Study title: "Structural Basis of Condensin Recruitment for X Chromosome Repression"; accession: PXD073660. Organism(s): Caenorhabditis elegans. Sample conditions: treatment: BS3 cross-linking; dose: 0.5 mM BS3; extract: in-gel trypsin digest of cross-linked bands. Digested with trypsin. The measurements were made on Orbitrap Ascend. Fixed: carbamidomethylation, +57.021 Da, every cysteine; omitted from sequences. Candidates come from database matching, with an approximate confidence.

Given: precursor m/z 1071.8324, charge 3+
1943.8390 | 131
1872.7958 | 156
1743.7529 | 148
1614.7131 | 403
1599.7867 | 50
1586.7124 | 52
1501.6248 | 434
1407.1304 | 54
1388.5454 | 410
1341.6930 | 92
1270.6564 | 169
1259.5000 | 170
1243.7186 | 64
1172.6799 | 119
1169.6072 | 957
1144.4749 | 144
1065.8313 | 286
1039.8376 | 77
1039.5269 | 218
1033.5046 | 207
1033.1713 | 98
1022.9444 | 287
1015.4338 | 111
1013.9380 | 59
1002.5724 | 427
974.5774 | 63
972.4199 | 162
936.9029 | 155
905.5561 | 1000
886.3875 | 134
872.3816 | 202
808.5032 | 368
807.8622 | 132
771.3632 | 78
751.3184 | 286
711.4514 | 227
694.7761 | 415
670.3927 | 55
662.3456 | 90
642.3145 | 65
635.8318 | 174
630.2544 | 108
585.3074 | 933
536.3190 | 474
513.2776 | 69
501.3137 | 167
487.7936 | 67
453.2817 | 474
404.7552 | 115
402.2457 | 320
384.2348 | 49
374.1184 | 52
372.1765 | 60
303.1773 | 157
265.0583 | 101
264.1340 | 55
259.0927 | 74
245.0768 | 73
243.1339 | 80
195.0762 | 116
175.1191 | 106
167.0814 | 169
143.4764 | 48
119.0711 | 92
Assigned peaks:
| m/z | ion |
|---|---|
| 175.1191 | y1 |
| 303.1773 | y2 |
| 402.2457 | y3 |
| 501.3137 | y4 |
| 711.4514 | y6 |
| 808.5032 | y7 |
| 404.7552 | y7^2 |
| 905.5561 | y8 |
| 453.2817 | y8^2 |
| 1169.6072 | y10 |
| 585.3074 | y10^2 |
| 1270.6564 | y11 |
| 635.8318 | y11^2 |
| 1341.6930 | y12 |
| 1599.7867 | y14 |
| 384.2348 | b3 |
| 513.2776 | b4 |
| 642.3145 | b5 |
| 771.3632 | b6 |
| 886.3875 | b7 |
| 1015.4338 | b8 |
| 1144.4749 | b9 |
| 1259.5000 | b10 |
| 630.2544 | b10^2 |
| 1388.5454 | b11 |
| 694.7761 | b11^2 |
| 1501.6248 | b12 |
| 751.3184 | b12^2 |
| 1614.7131 | b13 |
| 807.8622 | b13^2 |
| 1743.7529 | b14 |
| 872.3816 | b14^2 |
| 1872.7958 | b15 |
| 936.9029 | b15^2 |
| 1943.8390 | b16 |
| 972.4199 | b16^2 |
| 1022.9444 | b17^2 |
| 974.5774 | y9-98 |
| 487.7936 | y9-98^2 |
| 536.3190 | y10-98^2 |
| 1172.6799 | y11-98 |
| 1243.7186 | y12-98 |
| 662.3456 | y12-18^2 |
| 1013.9380 | b17-18^2 |
| 1586.7124 | a13 |
| 1065.8313 | precursor-18^3 |
| 243.1339 | internal EL |
| 245.0768 | internal ED |
| 259.0927 | internal EE |
| 265.0583 | internal PS(ph) |
| 372.1765 | internal IEE |
| 374.1184 | internal EED |
Top hit: RQVEEEDEEDELIEEATPS(ph)PPPIVVQR (0.99)
Modifications: phosphorylation on S19; Chemical formula: C133H214N35O55P; Precursor mass error: -0.3 ppm; Bond coverage: 22 of 26; Taxon: Caenorhabditis elegans; Neutral mass: 3212.475 Da